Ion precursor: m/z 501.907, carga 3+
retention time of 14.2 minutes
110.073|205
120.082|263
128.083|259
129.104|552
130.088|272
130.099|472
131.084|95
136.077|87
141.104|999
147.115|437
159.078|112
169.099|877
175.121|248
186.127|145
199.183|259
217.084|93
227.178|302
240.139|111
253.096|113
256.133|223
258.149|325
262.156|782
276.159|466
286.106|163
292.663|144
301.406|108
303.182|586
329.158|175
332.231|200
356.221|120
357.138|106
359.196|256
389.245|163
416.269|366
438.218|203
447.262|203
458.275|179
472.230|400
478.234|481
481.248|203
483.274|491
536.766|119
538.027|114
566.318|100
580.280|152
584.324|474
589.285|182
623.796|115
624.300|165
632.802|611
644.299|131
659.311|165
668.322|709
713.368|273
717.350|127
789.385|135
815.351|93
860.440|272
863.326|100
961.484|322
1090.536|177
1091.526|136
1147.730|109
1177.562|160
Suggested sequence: APASSETFEHDGKK [firm]
Calculated monoisotopic mass: 1502.7001 Da
Share of listed intensity explained: 59%
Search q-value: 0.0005
Measured neutral mass: 1502.699 Da
Assigned peaks: 141.104 = a2 | 169.099 = b2 | 668.322 = y12++ | 632.802 = y11++ | 129.104 = y1-H2O | 478.234 = y13+++ | 584.324 = y5 | 147.115 = y1 | 961.484 = y8 | 713.368 = y6 | 130.088 = y1-NH3 | 860.440 = y7 | 120.082 = imm F | 256.133 = PAS internal | 110.073 = imm H | 481.248 = y8++ | 438.218 = HDGK internal | 447.262 = y4 | 332.231 = y3 | 589.285 = y10++ | 1090.536 = y9 | 624.300 = y11-H2O++ 13C | 659.311 = y12-H2O++ | 1177.562 = y10 | 580.280 = y10-H2O++ | 186.127 = GK internal | 292.663 = y5++ | 644.299 = b7 | 536.766 = y9-H2O++ | 623.796 = y11-H2O++ | 253.096 = HD internal | 159.078 = AS internal | 240.139 = b3 | 566.318 = y5-H2O | 131.084 = AS-CO internal | 217.084 = SE internal

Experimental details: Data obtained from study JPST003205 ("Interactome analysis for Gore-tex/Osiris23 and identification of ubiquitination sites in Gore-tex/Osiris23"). Sample source (organism): Drosophila melanogaster. Sample conditions: strain: Schneider 2 (S2) cells; material: cultured cells; medium: Sf-900II serum-free medium. The enzyme used for digestion was trypsin.